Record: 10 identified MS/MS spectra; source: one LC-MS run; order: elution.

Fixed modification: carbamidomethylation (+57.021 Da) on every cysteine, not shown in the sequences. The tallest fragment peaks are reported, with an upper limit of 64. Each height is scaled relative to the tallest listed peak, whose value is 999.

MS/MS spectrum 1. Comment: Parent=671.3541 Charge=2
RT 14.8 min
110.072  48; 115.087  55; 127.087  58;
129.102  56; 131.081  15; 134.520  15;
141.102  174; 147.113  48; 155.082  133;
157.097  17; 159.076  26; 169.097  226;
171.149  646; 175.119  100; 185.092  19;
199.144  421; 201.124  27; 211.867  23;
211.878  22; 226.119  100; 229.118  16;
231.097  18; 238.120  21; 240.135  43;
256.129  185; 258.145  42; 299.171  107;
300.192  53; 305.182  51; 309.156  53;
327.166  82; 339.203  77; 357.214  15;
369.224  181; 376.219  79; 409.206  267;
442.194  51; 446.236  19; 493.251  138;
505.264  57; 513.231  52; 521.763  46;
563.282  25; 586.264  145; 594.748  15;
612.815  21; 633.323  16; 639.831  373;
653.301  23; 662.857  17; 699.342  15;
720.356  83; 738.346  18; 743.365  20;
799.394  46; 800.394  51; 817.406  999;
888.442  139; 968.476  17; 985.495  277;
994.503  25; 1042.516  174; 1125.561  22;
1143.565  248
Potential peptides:
- VVTGPAPSQEAGTK (prob. 99%)
Formula: C57H96N16O21; Bonds covered: 11 of 13; Taxon: Homo sapiens; Precursor neutral mass: 1340.694 Da
Peak assignments: 147.113 y1; 305.182 y3; 376.219 y4; 505.264 y5; 633.323 y6; 720.356 y7; 817.406 y8; 409.206 y8(2+); 888.442 y9; 985.495 y10; 493.251 y10(2+); 1042.516 y11; 521.763 y11(2+); 1143.565 y12; 199.144 b2; 300.192 b3; 357.214 b4; 129.102 y1-18; 799.394 y8-18; 968.476 y10-17; 1125.561 y12-18; 563.282 y12-18(2+); 612.815 y13-18(2+); 339.203 b4-18; 171.149 a2; 127.087 internal GP-28; 131.081 internal TG-28; 141.102 internal PA-28; 155.082 internal GP; 157.097 internal PS-28; 159.076 internal TG; 169.097 internal PA; 185.092 internal PS; 201.124 internal VT; 226.119 internal GPA; 238.120 internal TGP-18; 240.135 internal VTG-18; 256.129 internal TGP; 258.145 internal VTG; 327.166 internal TGPA; 442.194 internal PSQE; 513.231 internal PSQEA

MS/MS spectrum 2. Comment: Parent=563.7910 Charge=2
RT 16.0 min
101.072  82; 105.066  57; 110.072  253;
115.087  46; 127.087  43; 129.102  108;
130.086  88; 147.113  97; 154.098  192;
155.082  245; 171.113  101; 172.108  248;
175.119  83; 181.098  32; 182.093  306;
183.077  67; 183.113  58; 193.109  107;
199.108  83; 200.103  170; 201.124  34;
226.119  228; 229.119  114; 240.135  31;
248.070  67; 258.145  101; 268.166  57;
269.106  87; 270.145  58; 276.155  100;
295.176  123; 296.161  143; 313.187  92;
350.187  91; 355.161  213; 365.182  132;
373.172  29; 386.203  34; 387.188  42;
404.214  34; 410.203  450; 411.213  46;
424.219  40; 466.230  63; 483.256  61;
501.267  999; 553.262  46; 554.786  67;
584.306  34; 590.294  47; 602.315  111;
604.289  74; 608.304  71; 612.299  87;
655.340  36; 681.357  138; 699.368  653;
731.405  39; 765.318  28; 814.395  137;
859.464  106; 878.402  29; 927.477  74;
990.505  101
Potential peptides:
- QALDPTPQEK (prob. 99%)
Formula: C48H79N13O18; Bonds covered: 8 of 9; Taxon: Homo sapiens; Precursor neutral mass: 1125.567 Da
Peak assignments: 147.113 y1; 276.155 y2; 404.214 y3; 501.267 y4; 602.315 y5; 699.368 y6; 350.187 y6(2+); 814.395 y7; 927.477 y8; 200.103 b2; 313.187 b3; 129.102 y1-18; 130.086 y1-17; 258.145 y2-18; 386.203 y3-18; 387.188 y3-17; 483.256 y4-18; 584.306 y5-18; 681.357 y6-18; 182.093 b2-18; 183.077 b2-17; 295.176 b3-18; 296.161 b3-17; 410.203 b4-18; 608.304 b6-18; 101.072 a1; 172.108 a2; 554.786 precursor-18(2+); 171.113 internal PT-28; 181.098 internal PT-18; 199.108 internal PT; 201.124 internal LD-28; 226.119 internal PQ; 229.119 internal LD; 355.161 internal PQE; 424.219 internal PTPQ; 553.262 internal PTPQE

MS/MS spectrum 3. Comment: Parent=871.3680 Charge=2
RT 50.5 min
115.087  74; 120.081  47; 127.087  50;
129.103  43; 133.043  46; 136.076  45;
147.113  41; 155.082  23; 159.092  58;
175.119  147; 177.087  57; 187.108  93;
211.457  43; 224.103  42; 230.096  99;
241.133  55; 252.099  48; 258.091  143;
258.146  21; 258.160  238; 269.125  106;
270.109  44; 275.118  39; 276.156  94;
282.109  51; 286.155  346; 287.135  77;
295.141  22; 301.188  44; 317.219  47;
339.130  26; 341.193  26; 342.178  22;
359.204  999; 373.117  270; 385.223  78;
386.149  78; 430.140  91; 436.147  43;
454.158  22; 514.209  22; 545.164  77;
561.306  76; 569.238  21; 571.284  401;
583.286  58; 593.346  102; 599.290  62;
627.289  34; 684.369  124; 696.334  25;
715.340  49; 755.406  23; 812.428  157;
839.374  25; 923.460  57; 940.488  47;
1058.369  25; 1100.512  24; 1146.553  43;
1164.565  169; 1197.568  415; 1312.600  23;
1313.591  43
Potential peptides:
- DGPCDPCQGALPDPSR (prob. 99%)
Formula: C69H108N22O27S2; Bonds covered: 11 of 15; Taxon: Homo sapiens; Precursor neutral mass: 1740.721 Da
Peak assignments: 175.119 y1; 359.204 y3; 571.284 y5; 684.369 y6; 755.406 y7; 812.428 y8; 940.488 y9; 1100.512 y10; 1197.568 y11; 599.290 y11(2+); 1312.600 y12; 270.109 b3; 430.140 b4; 545.164 b5; 1058.369 b10; 341.193 y3-18; 342.178 y3-17; 923.460 y9-17; 252.099 b3-18; 127.087 internal GP-28; 155.082 internal GP; 230.096 internal PC-28; 258.091 internal PC; 373.117 internal PCD; 386.149 internal PCQ; 514.209 internal PCQGA; 627.289 internal PCQGAL; 133.043 immonium C(cam)

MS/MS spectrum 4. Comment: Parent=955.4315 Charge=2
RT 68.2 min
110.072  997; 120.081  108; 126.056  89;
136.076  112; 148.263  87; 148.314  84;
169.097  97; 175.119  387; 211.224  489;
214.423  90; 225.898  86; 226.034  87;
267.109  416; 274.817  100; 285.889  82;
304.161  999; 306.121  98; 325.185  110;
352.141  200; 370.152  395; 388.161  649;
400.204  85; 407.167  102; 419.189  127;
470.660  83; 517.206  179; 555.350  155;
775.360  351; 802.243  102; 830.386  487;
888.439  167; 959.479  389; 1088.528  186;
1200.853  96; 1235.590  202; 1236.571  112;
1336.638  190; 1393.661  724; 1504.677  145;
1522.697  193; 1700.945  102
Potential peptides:
- YSHEGTFEAIQLDDER (prob. 99%)
Formula: C82H120N22O31; Bonds covered: 12 of 15; Taxon: Homo sapiens; Precursor neutral mass: 1908.848 Da
Peak assignments: 175.119 y1; 304.161 y2; 419.189 y3; 775.360 y6; 888.439 y7; 959.479 y8; 1088.528 y9; 1235.590 y10; 1336.638 y11; 1393.661 y12; 1522.697 y13; 830.386 y14(2+); 388.161 b3; 517.206 b4; 370.152 b3-18; 267.109 internal HE; 110.072 immonium H; 120.081 immonium F; 136.076 immonium Y

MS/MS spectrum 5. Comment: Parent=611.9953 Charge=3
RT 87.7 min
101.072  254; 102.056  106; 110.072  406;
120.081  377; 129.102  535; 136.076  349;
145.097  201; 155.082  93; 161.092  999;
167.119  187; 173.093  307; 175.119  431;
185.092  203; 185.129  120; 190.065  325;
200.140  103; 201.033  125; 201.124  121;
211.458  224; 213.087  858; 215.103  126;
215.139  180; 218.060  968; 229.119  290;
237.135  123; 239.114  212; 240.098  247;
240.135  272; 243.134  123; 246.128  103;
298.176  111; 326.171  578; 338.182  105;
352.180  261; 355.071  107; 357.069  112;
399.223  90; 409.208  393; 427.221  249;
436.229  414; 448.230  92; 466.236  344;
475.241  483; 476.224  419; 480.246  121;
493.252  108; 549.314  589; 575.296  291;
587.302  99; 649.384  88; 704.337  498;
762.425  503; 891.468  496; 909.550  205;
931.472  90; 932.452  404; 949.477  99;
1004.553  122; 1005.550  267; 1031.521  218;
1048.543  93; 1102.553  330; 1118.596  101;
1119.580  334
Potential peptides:
- QQVHVELDVAKPDLTAA (prob. 90%)
Formula: C80H132N22O27; Bonds covered: 6 of 16; Taxon: Homo sapiens; Precursor neutral mass: 1832.964 Da
Peak assignments: 161.092 y2; 587.302 y6; 493.252 b4; 949.477 b8; 475.241 b8(2+); 1048.543 b9; 1119.580 b10; 239.114 b2-18; 240.098 b2-17; 338.182 b3-18; 476.224 b4-17; 575.296 b5-17; 704.337 b6-17; 352.180 b6-18(2+); 931.472 b8-18; 932.452 b8-17; 466.236 b8-18(2+); 1031.521 b9-17; 1102.553 b10-17; 101.072 a1; 326.171 internal PDL; 399.223 internal LDVA; 427.221 internal PDLT; 102.056 immonium E; 110.072 immonium H

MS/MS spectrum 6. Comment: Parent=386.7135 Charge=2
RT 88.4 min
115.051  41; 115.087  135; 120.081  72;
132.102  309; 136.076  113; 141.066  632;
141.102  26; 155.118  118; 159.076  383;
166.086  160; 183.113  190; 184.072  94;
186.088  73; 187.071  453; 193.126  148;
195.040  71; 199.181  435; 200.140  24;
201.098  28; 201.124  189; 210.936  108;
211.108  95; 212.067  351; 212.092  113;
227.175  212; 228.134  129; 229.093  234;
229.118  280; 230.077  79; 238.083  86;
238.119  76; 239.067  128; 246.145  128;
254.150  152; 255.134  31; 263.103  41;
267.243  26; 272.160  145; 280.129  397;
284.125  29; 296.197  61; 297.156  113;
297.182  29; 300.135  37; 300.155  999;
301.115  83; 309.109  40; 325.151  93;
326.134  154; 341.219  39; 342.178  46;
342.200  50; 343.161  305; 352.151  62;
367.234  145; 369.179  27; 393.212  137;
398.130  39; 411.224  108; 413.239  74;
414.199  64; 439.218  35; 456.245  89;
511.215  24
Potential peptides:
- ADLINNL (prob. 95%)
Formula: C33H57N9O12; Bonds covered: 5 of 6; Precursor neutral mass: 771.412 Da
Peak assignments: 132.102 y1; 246.145 y2; 187.071 b2; 300.155 b3; 413.239 b4; 228.134 y2-18; 229.118 y2-17; 342.178 y3-18; 343.161 y3-17; 456.245 y4-17; 159.076 a2; 272.160 a3; 341.219 internal LIN; 342.200 internal DLI

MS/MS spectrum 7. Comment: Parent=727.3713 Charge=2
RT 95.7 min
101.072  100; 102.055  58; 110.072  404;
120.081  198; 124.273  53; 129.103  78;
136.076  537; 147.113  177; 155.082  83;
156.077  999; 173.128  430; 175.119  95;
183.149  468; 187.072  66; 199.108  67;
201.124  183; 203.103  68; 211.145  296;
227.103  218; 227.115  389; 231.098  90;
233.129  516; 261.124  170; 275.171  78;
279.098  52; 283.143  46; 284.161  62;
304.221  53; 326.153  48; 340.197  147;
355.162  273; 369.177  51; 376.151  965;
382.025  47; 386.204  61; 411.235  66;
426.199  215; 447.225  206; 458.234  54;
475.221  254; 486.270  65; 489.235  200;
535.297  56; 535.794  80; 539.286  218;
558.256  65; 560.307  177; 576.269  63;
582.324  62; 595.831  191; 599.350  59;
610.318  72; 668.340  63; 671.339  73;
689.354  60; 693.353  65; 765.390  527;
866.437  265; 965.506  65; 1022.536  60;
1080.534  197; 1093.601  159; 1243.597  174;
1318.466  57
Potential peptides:
- LPYDVTPEQALAH (prob. 99%)
Formula: C66H100N16O21; Bonds covered: 10 of 12; Taxon: Homo sapiens; Precursor neutral mass: 1452.728 Da
Peak assignments: 156.077 y1; 227.115 y2; 340.197 y3; 411.235 y4; 668.340 y6; 765.390 y7; 866.437 y8; 965.506 y9; 1080.534 y10; 1243.597 y11; 211.145 b2; 489.235 b4; 689.354 b6; 671.339 b6-18; 183.149 a2; 173.128 internal VT-28; 199.108 internal TP; 201.124 internal VT; 227.103 internal PE; 233.129 internal PY-28; 261.124 internal PY; 279.098 internal YD; 355.162 internal PEQ; 376.151 internal PYD; 426.199 internal PEQA; 475.221 internal PYDV; 539.286 internal PEQAL; 576.269 internal PYDVT; 610.318 internal PEQALA; 101.072 immonium Q; 102.055 immonium E; 110.072 immonium H; 136.076 immonium Y

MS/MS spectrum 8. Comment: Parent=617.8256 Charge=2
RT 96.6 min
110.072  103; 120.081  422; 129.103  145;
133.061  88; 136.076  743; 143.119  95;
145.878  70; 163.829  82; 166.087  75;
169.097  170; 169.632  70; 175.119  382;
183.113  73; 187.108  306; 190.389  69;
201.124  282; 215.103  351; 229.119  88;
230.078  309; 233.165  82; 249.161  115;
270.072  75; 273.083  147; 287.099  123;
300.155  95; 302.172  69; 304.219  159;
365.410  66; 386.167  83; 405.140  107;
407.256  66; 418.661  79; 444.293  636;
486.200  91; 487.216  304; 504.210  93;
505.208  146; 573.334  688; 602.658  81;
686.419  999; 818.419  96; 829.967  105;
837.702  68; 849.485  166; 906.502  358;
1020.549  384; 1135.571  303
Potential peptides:
- VDNGYLEGLVR (prob. 99%)
Formula: C54H87N15O18; Bonds covered: 8 of 10; Taxon: Homo sapiens; Precursor neutral mass: 1233.637 Da
Peak assignments: 175.119 y1; 444.293 y4; 573.334 y5; 686.419 y6; 849.485 y7; 906.502 y8; 1020.549 y9; 1135.571 y10; 215.103 b2; 386.167 b4; 187.108 a2; 230.078 internal DN; 287.099 internal DNG; 300.155 internal LEG; 136.076 immonium Y

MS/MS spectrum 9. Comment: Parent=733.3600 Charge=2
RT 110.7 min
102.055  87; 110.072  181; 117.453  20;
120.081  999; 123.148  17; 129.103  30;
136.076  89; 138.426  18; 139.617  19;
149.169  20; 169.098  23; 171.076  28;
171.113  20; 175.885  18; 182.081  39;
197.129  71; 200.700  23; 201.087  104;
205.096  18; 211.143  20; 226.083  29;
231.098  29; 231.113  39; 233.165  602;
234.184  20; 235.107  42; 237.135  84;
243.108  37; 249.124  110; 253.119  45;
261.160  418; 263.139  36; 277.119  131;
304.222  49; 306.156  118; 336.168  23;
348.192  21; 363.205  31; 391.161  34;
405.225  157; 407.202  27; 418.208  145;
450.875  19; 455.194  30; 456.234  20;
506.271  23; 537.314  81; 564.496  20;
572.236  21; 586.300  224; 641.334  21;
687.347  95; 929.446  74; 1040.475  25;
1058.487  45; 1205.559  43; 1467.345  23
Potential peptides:
- FLFENQTPAHVY (prob. 99%)
Formula: C70H96N16O19; Bonds covered: 7 of 11; Taxon: Homo sapiens; Precursor neutral mass: 1464.705 Da
Peak assignments: 182.081 y1; 418.208 y3; 586.300 y5; 687.347 y6; 929.446 y8; 1058.487 y9; 1205.559 y10; 261.160 b2; 263.139 y2-18; 1040.475 y9-18; 233.165 a2; 169.098 internal PA; 237.135 internal HV; 243.108 internal NQ; 249.124 internal FE-28; 277.119 internal FE; 306.156 internal PAH; 391.161 internal FEN; 405.225 internal PAHV; 407.202 internal TPAH; 102.055 immonium E; 110.072 immonium H; 120.081 immonium F; 136.076 immonium Y

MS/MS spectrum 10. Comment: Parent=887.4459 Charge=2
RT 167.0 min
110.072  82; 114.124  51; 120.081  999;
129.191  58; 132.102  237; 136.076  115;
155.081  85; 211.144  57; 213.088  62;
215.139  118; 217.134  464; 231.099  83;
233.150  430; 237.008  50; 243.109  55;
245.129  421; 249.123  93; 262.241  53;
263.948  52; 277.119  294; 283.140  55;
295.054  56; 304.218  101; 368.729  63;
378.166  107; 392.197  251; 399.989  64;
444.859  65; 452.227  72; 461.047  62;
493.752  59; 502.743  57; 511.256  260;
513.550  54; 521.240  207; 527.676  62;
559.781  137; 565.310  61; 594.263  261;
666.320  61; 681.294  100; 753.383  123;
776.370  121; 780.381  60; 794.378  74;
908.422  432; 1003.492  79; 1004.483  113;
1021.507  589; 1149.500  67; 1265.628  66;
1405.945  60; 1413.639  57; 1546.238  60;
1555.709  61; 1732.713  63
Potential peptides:
- NQDVHSINLPFFETL (prob. 99%)
Formula: C81H120N20O25; Bonds covered: 10 of 14; Taxon: Homo sapiens; Precursor neutral mass: 1772.877 Da
Peak assignments: 132.102 y1; 233.150 y2; 753.383 y6; 243.109 b2; 594.263 b5; 681.294 b6; 794.378 b7; 908.422 b8; 1021.507 b9; 511.256 b9(2+); 559.781 b10(2+); 1265.628 b11; 215.139 y2-18; 776.370 b7-18; 1003.492 b9-18; 1004.483 b9-17; 502.743 b9-17(2+); 211.144 internal LP; 213.088 internal ET-18; 217.134 internal PF-28; 231.099 internal ET; 245.129 internal PF; 249.123 internal FE-28; 277.119 internal FE; 378.166 internal FET; 392.197 internal PFF; 452.227 internal HSIN; 521.240 internal PFFE; 110.072 immonium H; 120.081 immonium F

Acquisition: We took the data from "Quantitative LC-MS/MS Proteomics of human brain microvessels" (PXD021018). The sample comes from Homo sapiens. Label-free quantitative proteomics of microvessels isolated from human brain samples to measure drug-metabolizing enzymes, transporters and other proteins for use in physiologically based pharmacokinetic models. The samples are individual donor brains. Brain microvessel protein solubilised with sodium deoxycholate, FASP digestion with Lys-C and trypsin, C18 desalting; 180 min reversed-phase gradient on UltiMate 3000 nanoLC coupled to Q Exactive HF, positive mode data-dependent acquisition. The digest was prepared with trypsin. The instrument was Q Exactive HF, and the fragmentation method was HCD.